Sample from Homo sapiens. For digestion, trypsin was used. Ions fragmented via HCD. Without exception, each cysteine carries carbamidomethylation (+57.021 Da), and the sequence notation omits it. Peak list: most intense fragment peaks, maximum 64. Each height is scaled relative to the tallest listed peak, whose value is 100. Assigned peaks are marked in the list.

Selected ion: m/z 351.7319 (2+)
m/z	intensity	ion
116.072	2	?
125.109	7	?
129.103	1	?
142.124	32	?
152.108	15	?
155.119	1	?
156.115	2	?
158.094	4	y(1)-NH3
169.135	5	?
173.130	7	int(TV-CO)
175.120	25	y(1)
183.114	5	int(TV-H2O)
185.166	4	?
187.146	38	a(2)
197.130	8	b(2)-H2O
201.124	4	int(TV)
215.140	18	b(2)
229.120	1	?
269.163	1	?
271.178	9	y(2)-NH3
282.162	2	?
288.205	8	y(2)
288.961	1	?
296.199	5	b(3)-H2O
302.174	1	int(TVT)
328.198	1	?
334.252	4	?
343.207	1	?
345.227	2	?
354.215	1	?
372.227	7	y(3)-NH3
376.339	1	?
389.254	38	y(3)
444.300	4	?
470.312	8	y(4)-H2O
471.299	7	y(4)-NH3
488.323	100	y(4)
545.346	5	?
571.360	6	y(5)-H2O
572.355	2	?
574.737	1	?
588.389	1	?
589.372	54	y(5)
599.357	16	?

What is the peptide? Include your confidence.
LTVTIR
Match confidence: 0.90
Next best: LTVTLR, probability 0.10
Leucine and isoleucine cannot be told apart here.

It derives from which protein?
Syntaxin-8 (STX8, Q9UNK0), residues 40 to 45; it is shared, with other genes numbering 3.

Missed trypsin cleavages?
It has none.

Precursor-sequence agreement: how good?
Theory gives m/z 351.7291; the error is then +8.1 ppm.

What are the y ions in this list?
y1, y2, y3, y4 and y5.